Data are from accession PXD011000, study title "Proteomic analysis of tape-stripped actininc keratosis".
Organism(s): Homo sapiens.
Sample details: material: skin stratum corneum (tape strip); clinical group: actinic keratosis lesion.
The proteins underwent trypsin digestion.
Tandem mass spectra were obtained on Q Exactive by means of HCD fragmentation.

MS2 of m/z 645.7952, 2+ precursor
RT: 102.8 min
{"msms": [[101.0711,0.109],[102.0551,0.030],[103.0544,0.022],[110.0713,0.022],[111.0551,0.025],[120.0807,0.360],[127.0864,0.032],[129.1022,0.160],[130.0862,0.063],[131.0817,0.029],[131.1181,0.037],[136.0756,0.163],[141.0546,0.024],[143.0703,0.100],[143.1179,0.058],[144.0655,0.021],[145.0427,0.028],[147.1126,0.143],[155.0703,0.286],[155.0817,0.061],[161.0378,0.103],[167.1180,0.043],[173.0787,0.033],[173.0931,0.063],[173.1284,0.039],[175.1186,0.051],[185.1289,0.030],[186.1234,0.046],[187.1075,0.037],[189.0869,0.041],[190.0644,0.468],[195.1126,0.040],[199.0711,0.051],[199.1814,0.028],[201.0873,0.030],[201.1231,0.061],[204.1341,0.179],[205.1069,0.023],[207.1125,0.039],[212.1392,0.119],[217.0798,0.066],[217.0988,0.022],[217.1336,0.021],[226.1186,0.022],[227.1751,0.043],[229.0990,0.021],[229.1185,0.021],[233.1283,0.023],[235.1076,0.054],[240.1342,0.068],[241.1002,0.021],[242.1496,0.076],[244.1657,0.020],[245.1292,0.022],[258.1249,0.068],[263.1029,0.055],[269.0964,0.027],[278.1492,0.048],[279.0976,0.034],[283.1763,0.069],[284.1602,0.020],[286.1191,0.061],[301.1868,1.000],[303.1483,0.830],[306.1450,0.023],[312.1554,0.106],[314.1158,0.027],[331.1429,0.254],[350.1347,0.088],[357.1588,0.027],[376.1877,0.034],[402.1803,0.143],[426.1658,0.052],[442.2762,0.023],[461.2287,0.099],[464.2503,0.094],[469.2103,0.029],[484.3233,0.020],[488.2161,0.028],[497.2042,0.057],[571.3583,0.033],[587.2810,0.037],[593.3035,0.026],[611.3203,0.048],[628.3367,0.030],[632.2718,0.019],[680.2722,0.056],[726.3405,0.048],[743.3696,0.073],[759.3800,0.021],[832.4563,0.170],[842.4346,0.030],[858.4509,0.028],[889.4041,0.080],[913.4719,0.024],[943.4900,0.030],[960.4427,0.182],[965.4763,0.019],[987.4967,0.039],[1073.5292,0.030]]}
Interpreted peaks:
| m/z | ion |
|---|---|
| 120.0807 | Imm-F |
| 127.0864 | internal PG-CO |
| 129.1022 | y1-H2O |
| 130.0862 | y1-NH3 |
| 136.0756 | Imm-Y |
| 147.1126 | y1 |
| 155.0817 | internal PG |
| 185.1289 | internal LA |
| 186.1234 | y2-H2O |
| 187.1075 | y2-NH3 |
| 190.0644 | a1 |
| 204.1341 | y2 |
| 207.1125 | internal AY-CO |
| 235.1076 | internal AY |
| 263.1029 | internal DF |
| 279.0976 | internal YD |
| 283.1763 | y3-H2O |
| 284.1602 | y3-NH3 |
| 301.1868 | y3 |
| 303.1483 | a2 |
| 331.1429 | b2 |
| 350.1347 | internal AYD |
| 402.1803 | b3 |
| 426.1658 | internal YDF |
| 464.2503 | y4 |
| 497.2042 | internal AYDF |
| 611.3203 | y5 |
| 680.2722 | b5 |
| 726.3405 | y6 |
| 889.4041 | y7 |
| 960.4427 | y8 |
| 1073.5292 | y9 |
Proposed peptide: [Carbamidomethyl]-C[Carbamidomethyl]LAYDFYPGK (0.75)
Neutral mass: 1289.576 Da